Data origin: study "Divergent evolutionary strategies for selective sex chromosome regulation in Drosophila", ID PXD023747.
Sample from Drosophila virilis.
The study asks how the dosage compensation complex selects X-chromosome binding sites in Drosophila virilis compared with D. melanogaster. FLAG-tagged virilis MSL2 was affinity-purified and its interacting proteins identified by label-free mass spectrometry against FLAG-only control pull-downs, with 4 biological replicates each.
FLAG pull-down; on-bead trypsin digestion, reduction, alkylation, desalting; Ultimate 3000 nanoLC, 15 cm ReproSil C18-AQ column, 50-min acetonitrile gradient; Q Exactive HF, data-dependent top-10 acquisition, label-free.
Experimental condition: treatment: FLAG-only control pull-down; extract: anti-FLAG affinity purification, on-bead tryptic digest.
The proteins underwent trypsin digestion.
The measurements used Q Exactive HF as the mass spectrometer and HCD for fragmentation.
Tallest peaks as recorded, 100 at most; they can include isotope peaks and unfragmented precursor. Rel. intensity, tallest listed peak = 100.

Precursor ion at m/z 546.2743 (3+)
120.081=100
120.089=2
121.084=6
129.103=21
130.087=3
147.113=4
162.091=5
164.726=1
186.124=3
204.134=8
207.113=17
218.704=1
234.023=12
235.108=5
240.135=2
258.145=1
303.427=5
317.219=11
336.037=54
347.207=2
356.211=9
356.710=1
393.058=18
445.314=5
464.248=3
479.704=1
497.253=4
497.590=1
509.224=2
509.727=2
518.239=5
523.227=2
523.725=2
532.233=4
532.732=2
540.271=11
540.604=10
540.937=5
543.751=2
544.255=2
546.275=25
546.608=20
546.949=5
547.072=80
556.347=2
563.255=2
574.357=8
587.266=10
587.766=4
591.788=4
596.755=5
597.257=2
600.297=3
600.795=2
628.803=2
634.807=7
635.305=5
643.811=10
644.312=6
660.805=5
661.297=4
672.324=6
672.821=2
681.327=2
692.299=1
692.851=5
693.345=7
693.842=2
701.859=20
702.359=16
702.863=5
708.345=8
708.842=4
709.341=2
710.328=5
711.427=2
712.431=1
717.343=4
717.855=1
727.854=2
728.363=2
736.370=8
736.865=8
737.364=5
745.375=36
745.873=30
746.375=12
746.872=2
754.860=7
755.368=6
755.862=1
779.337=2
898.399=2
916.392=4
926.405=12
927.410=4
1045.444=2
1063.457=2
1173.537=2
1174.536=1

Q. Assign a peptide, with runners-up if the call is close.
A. FSGFRDSEHEKLGK 99%

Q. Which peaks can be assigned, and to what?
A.
m/z 147.113: y_1
m/z 204.134: y_2
m/z 317.219: y_3
m/z 445.314: y_4
m/z 574.357: y_5
m/z 356.211: y_6++
m/z 464.248: y_8++
m/z 701.859: y_12++
m/z 745.375: y_13++
m/z 497.253: y_13+++
m/z 235.108: b_2
m/z 710.328: b_6
m/z 926.405: b_8
m/z 1063.457: b_9
m/z 532.233: b_9++
m/z 596.755: b_10++
m/z 660.805: b_11++
m/z 717.343: b_12++
m/z 129.103: y_1-H2O
m/z 130.087: y_1-NH3
m/z 186.124: y_2-H2O
m/z 556.347: y_5-H2O
m/z 347.207: y_6-H2O++
m/z 692.851: y_12-H2O++
m/z 693.345: y_12-NH3++
m/z 736.370: y_13-H2O++
m/z 736.865: y_13-NH3++
m/z 1045.444: b_9-H2O
m/z 523.227: b_9-H2O++
m/z 523.725: b_9-NH3++
m/z 708.345: b_12-H2O++
m/z 207.113: a_2
m/z 540.271: precursor-H2O+++
m/z 546.275: precursor+++
m/z 240.135: internal-EK-H2O
m/z 258.145: internal-EK
m/z 120.081: imm F
m/z 121.084: imm F M+1
m/z 356.710: y_6++ M+1
m/z 497.590: y_13+++ M+1
m/z 532.732: b_9++ M+1
m/z 540.604: precursor-H2O+++ M+1
m/z 540.937: precursor-H2O+++ M+2
m/z 546.608: precursor+++ M+1
m/z 597.257: b_10++ M+1
m/z 693.842: y_12-NH3++ M+1
m/z 702.359: y_12++ M+1
m/z 702.863: y_12++ M+2
m/z 708.842: b_12-H2O++ M+1
m/z 709.341: b_12-H2O++ M+2
m/z 737.364: y_13-NH3++ M+1
m/z 745.873: y_13++ M+1
m/z 746.375: y_13++ M+2
m/z 746.872: y_13++ M+3
m/z 927.410: b_8 M+1